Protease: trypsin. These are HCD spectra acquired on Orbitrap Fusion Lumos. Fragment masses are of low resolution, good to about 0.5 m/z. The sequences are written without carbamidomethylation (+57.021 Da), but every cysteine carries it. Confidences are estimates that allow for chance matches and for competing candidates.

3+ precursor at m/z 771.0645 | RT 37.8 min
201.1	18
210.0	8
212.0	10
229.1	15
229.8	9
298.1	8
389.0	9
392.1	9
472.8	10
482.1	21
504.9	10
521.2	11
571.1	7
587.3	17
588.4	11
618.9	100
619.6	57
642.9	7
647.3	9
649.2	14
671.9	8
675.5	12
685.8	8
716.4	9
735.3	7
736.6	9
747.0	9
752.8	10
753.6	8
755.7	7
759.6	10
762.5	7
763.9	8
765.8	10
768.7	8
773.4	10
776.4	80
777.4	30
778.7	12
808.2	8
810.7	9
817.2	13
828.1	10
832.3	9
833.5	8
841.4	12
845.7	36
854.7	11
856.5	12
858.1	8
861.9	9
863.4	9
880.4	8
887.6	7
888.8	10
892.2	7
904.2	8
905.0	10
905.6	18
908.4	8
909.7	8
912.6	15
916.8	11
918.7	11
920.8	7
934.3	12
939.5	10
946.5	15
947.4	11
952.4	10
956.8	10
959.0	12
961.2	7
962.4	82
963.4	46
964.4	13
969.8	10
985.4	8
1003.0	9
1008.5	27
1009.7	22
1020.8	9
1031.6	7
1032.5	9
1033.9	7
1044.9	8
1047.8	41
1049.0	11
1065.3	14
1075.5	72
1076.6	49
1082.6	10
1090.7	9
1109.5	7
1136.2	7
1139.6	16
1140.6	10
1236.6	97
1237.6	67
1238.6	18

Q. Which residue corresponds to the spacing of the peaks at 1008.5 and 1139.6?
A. Observed difference: 131.1. Matching residue: methionine (M). Residue mass: 131.0.

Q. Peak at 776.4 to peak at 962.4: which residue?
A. A residue mass of 186.1, that of tryptophan (W), matches the observed gap of 186.0.

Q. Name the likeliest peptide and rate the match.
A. RLTFEEWLPMYEQLAKEK, very high

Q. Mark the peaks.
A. {"y8(2+)": 504.9, "b9(2+)": 587.3, "y10(2+)": 618.9, "b5": 647.3, "y11(2+)": 675.5, "y6": 716.4, "y12(2+)": 768.7, "b6": 776.4, "b6+i": 777.4, "b7": 962.4, "b7+i": 963.4, "y8": 1008.5, "y8+i": 1009.7, "b8": 1075.5, "b8+i": 1076.6, "y9": 1139.6, "y9+i": 1140.6, "y10": 1236.6, "y10+i": 1237.6}

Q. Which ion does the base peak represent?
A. Ion: y10(2+). m/z: 618.9. Corresponds to the last 10 residues (PMYEQLAKEK), charge 2+.

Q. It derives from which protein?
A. Myosin, essential light chain (mlc-3, P53014), residues 60 to 77.

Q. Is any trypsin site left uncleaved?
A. 2, after R1 and K16.